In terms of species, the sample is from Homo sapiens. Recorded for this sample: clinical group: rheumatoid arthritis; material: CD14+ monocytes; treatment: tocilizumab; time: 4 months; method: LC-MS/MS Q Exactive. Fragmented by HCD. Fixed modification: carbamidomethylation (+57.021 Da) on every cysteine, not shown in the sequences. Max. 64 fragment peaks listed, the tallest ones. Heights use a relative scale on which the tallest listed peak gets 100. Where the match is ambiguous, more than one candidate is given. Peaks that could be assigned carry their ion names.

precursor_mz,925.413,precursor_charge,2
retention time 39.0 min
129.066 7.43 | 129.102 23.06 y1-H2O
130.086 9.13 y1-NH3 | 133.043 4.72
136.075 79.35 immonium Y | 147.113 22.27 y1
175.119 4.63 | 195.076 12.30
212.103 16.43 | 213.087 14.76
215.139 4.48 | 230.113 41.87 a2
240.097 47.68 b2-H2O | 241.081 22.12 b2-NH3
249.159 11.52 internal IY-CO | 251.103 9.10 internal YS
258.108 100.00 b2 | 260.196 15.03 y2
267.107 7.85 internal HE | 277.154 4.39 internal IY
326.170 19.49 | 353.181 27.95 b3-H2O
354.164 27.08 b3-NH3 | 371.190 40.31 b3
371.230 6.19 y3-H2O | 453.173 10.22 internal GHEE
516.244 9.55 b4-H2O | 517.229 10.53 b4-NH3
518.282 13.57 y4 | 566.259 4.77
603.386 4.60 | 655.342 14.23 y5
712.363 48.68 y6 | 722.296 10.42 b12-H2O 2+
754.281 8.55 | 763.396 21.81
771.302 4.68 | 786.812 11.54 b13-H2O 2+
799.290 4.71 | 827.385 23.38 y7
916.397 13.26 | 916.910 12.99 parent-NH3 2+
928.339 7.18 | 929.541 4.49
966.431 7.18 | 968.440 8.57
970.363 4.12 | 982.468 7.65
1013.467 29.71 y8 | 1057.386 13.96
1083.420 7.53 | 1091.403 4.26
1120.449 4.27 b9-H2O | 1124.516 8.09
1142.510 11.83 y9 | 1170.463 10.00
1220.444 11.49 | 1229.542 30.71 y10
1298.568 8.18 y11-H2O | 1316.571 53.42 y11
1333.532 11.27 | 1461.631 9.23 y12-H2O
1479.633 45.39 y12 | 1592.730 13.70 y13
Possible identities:
#1 QEIYSSEWDGHEELK | 0.99
Modified residues: none
Theoretical neutral mass: 1848.8166 Da
Protein match: Bridging integrator 2 (BIN2, Q9UBW5)
Protein positions: 86-100
Precursor neutral mass: 1848.811 Da